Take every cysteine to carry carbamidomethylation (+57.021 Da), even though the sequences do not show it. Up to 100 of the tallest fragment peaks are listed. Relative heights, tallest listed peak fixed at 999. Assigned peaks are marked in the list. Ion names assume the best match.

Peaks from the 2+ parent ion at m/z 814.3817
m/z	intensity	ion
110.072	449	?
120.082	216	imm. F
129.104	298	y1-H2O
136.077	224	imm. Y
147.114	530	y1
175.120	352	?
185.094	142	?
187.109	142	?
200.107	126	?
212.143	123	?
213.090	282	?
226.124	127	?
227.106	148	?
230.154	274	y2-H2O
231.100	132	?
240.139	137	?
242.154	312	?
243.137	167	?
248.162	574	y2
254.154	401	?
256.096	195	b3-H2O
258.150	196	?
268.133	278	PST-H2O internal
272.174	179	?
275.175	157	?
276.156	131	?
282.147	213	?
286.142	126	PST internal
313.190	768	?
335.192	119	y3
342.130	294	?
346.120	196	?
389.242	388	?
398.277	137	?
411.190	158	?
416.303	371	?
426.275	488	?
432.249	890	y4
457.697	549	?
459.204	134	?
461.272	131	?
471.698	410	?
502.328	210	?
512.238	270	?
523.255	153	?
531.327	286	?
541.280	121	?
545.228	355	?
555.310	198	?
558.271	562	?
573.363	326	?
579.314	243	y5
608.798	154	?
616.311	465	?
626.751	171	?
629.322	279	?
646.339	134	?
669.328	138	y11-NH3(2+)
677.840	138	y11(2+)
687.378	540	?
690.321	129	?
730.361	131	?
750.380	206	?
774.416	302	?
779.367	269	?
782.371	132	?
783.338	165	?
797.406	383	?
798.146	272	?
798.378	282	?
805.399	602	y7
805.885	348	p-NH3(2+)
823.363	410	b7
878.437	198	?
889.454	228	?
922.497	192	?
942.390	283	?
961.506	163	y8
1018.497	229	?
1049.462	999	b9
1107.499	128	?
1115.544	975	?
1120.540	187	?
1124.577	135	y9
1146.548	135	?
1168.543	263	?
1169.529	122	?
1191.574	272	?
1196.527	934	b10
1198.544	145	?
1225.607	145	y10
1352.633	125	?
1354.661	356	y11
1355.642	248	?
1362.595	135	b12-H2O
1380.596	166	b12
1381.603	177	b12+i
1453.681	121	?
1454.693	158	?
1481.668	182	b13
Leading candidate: GSEETYRPEFPSTK
Confidence: high
PTMs: none
Monoisotopic mass: 1626.7526 Da
Mass error: -2.3 ppm
Backbone bonds with an ion: 10 of 13
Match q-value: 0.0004
Source protein: Ubiquitin carboxyl-terminal hydrolase 54 (USP54, Q70EL1)
Observed mass: 1626.749 Da

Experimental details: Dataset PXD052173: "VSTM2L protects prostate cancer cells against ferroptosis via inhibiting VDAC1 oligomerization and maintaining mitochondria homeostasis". The sample analysed here came from Homo sapiens. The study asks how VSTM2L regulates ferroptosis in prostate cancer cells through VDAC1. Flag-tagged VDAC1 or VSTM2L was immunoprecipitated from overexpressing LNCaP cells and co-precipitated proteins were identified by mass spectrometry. Sample details: strain: LNCaP; material: cells; health: prostate cancer; genotype: overexpression of 3xFlag-VSTM2L; treatment: anti-Flag pull-down of VSTM2L; extract: anti-Flag immunoprecipitate, gel bands. Digestion enzyme: trypsin. The peptide ions were fragmented by HCD; the mass spectrometer was Q Exactive HF.